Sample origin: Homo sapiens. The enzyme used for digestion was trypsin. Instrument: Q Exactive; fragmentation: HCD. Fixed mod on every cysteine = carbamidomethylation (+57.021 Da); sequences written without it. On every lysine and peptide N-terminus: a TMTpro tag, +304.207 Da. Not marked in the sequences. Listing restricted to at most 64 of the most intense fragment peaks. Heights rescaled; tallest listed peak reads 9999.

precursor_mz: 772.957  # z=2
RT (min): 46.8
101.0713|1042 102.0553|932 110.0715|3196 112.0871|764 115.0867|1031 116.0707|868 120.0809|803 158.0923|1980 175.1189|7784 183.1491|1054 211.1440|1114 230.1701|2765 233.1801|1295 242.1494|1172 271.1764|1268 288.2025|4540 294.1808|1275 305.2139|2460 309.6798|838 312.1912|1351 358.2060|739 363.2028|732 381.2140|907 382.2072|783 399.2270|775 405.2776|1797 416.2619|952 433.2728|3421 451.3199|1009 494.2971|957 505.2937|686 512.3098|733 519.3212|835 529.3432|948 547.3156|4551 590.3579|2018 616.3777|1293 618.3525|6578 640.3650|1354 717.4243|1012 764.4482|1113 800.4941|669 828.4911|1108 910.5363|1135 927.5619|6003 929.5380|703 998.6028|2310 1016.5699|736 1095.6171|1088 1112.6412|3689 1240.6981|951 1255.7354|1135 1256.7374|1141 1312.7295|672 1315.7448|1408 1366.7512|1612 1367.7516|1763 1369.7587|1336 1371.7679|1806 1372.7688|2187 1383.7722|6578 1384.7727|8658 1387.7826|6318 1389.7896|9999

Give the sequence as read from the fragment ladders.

For precursor m/z 772.957 and charge 2+: neutral mass 1543.899 Da.

y series, read from the C-terminus, starting from water plus a proton (19.018):
y1 175.1189: +156.1011 = R
y2 288.2025: +113.0836 = L/I
y3 416.2619: +128.0594 = Q
y4 529.3432: +113.0813 = L/I
y5 616.3777: +87.0345 = S
y6 717.4243: +101.0466 = T
y8 927.5619: +210.1376 = tentatively L/I + P, order unknown
y9 998.6028: +71.0409 = A
y10 1112.6412: +114.0384 = N
Remaining mass between the last y ion and MH+: 432.27 = Q with the terminal +304.21

b series, read from the N-terminus, beginning at a proton (1.007):
b1 433.2728: +432.2655 = Q with the terminal +304.21
b2 547.3156: +114.0428 = N
b3 618.3525: +71.0369 = A
b5 828.4911: +210.1386 = tentatively L/I + P, order unknown
b6 929.5380: +101.0469 = T
b7 1016.5699: +87.0319 = S

That gives QNA[gap 210.1386]TSLQLR; these steps do not settle the rest. L = Leu or Ile.

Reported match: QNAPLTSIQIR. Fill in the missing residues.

PL accounts for the 210.1386 gap (calc. 210.137).
Peptide mass: 1543.901 Da (calculated).

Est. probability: 0.99
Peak labels:
Q immonium: 101.0713
R-NH3 immonium: 112.0871
y1-NH3: 158.0923
y1: 175.1189
int(PL-CO): 183.1491
int(PL): 211.1440
int(IQ): 242.1494
y2-NH3: 271.1764
y2: 288.2025
int(PLT-H2O): 294.1808
cleaved tag: 305.2139
int(PLT): 312.1912
int(PLTS): 399.2270
a1: 405.2776
y3: 416.2619
b1: 433.2728
int(PLTSI): 512.3098
a2: 519.3212
y4: 529.3432
b2: 547.3156
a3: 590.3579
y5: 616.3777
b3: 618.3525
int(PLTSIQ): 640.3650
y6: 717.4243
prec-NH3²⁺: 764.4482
a5: 800.4941
b5: 828.4911
y8-NH3: 910.5363
y8: 927.5619
b6: 929.5380
y9: 998.6028
b7: 1016.5699
y10-NH3: 1095.6171
y10: 1112.6412